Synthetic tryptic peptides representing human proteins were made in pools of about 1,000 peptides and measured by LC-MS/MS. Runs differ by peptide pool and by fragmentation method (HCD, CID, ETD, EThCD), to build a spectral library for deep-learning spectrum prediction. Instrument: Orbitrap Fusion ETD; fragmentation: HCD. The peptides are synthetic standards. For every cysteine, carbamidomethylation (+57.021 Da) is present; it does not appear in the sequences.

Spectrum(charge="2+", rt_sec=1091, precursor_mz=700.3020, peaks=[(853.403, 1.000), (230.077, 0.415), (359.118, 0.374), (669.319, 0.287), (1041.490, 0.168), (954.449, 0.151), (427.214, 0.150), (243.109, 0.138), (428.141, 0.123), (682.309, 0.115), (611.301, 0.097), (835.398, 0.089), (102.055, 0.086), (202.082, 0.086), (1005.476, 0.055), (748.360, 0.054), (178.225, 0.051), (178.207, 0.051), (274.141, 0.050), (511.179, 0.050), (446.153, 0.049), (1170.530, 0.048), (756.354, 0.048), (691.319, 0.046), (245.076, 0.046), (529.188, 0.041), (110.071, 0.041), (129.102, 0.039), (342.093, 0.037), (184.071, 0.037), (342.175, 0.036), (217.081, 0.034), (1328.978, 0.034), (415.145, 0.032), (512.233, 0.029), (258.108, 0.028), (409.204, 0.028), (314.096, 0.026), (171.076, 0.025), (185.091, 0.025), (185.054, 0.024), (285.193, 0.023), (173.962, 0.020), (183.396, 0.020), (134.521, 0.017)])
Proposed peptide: NDESTPSPTEVHS (confident, 99%)
Modifications: none
Precursor mass error: -0.3 ppm
Bond coverage: 8 of 12
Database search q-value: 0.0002
Measured neutral mass: 1398.589 Da
Fragment matches: 243.109 is y2+ +HS | 342.175 is y3+ +V | 669.319 is y6+ +PTE | 756.354 is y7+ +S | 853.403 is y8+ +P | 427.214 is y8++ | 954.449 is y9+ +T | 1041.490 is y10+ +S | 1170.530 is y11+ +E | 230.077 is b2+ +ND | 359.118 is b3+ +E | 446.153 is b4+ +S | 835.398 is y8-H2O+ | 512.233 is y10-H2O++ | 342.093 is b3-NH3+ | 428.141 is b4-H2O+ | 529.188 is b5-H2O+ | 202.082 is a2+ | 185.091 is int(PS) | 217.081 is int(ES) | 245.076 is int(DE) | 611.301 is int(PSPTEV) | 102.055 is E immonium | 110.071 is H immonium